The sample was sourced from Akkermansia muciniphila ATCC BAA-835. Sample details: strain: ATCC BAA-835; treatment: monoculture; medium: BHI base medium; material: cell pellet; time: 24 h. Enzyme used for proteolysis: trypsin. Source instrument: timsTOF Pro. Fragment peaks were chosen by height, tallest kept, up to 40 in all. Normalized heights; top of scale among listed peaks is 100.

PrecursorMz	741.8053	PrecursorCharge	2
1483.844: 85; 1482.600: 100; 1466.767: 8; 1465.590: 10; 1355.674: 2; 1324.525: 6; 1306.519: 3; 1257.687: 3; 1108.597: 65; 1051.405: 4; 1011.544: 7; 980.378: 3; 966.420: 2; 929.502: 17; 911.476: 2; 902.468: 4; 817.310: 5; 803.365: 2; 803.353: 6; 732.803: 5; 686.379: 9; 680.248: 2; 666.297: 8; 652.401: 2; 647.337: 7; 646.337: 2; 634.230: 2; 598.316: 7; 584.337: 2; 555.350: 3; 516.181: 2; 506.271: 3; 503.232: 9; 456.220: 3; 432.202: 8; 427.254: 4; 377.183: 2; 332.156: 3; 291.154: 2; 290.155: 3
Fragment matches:
* 1482.600 = p+
* 503.232 = y_4+
* 666.297 = y_5+
* 432.202 = y_3+
* 1324.525 = y_10+
* 732.803 = p-H2O++
* 817.310 = b_7+
* 1051.405 = b_9+
* 980.378 = b_8+
* 1306.519 = y_10-H2O+
* 966.420 = y_7+
* 680.248 = b_6+
* 803.365 = y_6+
Proposed sequence: GTQDDYHYAPC[Carbamidomethyl]R
Chance of being right: 0.90
Monoisotopic mass: 1481.5994 Da
Mass error: -2.2 ppm
Cleavages seen: 6 of 11
Source protein: Oxidoreductase domain protein (Amuc_2166, B2UPU5)
Residues: 82-93
Observed mass: 1481.596 Da
Residues whose order the peaks leave open: G1-T2, Q3-D5, P10-R12